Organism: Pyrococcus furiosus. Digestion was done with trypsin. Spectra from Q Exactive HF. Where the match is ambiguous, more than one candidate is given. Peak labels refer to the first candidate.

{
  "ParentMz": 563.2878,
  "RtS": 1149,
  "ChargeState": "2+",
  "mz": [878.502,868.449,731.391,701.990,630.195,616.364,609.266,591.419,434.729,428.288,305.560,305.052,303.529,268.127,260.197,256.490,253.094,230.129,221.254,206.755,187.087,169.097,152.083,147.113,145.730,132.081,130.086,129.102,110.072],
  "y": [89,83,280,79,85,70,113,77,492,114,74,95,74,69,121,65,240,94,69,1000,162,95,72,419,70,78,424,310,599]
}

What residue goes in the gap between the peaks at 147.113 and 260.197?
The residue mass of leucine or isoleucine (L/I) is 113.084, which matches the gap of 113.084.

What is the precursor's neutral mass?
Using (m/z − 1.00728) × 2, the mass is 1124.561 Da.

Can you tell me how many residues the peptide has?
10 amino acid residues.

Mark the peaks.
m/z 110.072: immonium H
m/z 129.102: y1-H2O
m/z 130.086: y1-NH3
m/z 147.113: y1
m/z 169.097: int. PA
m/z 230.129: a2
m/z 253.094: int. HD
m/z 260.197: y2
m/z 428.288: y4
m/z 434.729: y8++
m/z 616.364: y6
m/z 731.391: y7
m/z 868.449: y8

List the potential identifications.
AWHDTSPAIK 0.99